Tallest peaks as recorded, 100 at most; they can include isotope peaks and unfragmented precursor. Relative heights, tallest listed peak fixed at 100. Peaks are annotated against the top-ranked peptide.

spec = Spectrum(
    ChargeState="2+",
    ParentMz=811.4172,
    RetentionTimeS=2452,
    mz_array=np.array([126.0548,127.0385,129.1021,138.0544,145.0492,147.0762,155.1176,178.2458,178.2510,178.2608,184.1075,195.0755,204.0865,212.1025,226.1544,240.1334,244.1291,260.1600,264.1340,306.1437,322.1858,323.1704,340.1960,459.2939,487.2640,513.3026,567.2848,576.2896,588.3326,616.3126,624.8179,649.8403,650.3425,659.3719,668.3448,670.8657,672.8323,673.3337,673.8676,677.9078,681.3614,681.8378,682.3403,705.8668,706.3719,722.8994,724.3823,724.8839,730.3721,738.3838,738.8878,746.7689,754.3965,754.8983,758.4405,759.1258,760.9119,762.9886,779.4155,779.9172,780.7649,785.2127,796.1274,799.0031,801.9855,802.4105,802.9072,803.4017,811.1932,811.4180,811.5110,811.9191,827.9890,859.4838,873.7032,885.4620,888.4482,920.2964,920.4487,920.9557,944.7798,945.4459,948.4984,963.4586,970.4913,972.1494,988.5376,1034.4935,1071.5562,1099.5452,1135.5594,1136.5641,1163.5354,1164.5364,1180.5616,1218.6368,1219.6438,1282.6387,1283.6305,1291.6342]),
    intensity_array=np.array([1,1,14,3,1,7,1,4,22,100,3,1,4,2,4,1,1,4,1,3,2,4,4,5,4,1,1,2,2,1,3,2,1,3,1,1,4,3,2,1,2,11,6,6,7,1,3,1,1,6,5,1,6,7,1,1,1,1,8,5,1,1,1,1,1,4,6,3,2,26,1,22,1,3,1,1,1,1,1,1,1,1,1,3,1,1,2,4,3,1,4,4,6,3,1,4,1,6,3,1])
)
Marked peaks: 147.08 -> y1 +Q, 260.16 -> y2 +L, 459.29 -> y4 +KA, 588.33 -> y5 +E, 659.37 -> y6 +A, 758.44 -> y7 +V, 859.48 -> y8 +T, 988.54 -> y9 +E, 1135.56 -> y10 +M(ox), 1282.64 -> y11 +F, 705.87 -> y12++ +K, 754.40 -> y13++ +P, 212.10 -> b2 +NP, 340.20 -> b3 +K, 487.26 -> b4 +F, 963.46 -> b8, 1034.49 -> b9 +A, 1163.54 -> b10 +E, 1291.63 -> b11 +K, 681.84 -> b12++ +A, 738.38 -> b13++ +L, 1218.64 -> y11-CH4SO, 673.87 -> y12-CH4SO++, 195.08 -> b2-NH3, 322.19 -> b3-H2O, 323.17 -> b3-NH3, 945.45 -> b8-H2O, 970.49 -> b9-CH4SO, 1099.55 -> b10-CH4SO, 672.83 -> b12-H2O++, 184.11 -> a2, 779.42 -> precursor-CH4SO++, 802.41 -> precursor-H2O++, 802.91 -> precursor-NH3++, 811.42 -> precursor++, 673.33 -> b12-H2O++ 13C, 682.34 -> b12++ 13C, 706.37 -> y12++ 13C, 738.89 -> b13++ 13C, 754.90 -> y13++ 13C, 779.92 -> precursor-CH4SO++ 13C, 803.40 -> precursor-NH3++ 13C, 811.92 -> precursor++ 13C, 1136.56 -> y10 13C, 1164.54 -> b10 13C, 1219.64 -> y11-CH4SO 13C
Shortlist:
1) NPKFM(ox)ETVAEKALQ (prob. 0.99)
Mods: oxidation on M5; Theoretical neutral mass: 1620.8181 Da; Precursor error: +1.0 ppm; Intensity explained: 51%; Cleavages seen: 13 of 13; From protein: Clusterin (CLU, P10909); Protein positions: 427-440; Taxon: Homo sapiens; Order taken from the database: none

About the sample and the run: The sample is from Homo sapiens. The sample: material: brain tumor tissue; clinical group: medulloblastoma; extract: HLA class II immunoprecipitation (Tü39 and L243). Sample preparation did not include digestion with a protease. How were the spectra acquired? On Orbitrap Fusion Lumos, using HCD.